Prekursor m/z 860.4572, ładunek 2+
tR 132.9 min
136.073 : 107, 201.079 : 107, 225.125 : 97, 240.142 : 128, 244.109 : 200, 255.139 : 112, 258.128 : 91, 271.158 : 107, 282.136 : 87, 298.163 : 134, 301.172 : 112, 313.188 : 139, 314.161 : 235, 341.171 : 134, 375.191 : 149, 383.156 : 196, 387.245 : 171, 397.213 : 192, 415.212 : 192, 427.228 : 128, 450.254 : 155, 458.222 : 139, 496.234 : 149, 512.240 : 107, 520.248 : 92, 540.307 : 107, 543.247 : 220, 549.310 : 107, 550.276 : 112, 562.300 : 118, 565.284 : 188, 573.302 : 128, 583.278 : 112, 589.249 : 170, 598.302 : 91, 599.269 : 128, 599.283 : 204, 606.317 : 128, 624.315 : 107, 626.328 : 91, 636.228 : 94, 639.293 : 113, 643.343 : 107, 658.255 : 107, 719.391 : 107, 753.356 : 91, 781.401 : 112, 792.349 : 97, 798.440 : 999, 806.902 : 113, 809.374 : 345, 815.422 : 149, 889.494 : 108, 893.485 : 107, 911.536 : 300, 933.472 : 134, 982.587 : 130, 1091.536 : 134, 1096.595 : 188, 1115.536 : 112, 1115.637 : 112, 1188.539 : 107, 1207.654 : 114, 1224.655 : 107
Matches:
1. (pyro)-QAAEIQNAIPNAEVIR (very likely)
Intensity explained: 32%
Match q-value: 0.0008
Neutral mass: 1718.900 Da
Order not fixed by the main ion series: Q1-E4, P10-R16
Peak annotations: 383.156: b4, 427.228: IQNA internal, 496.234: b5, 540.307: y10-NH3++, 781.401: y7-NH3, 792.349: b8-NH3, 798.440: y7, 809.374: b8, 911.536: y8, 982.587: y9, 1096.595: y10, 1115.536: b11-H2O, 1207.654: y11-NH3, 1224.655: y11

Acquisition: Cleavage enzyme: trypsin. The instrument in this experiment was TripleTOF 5600.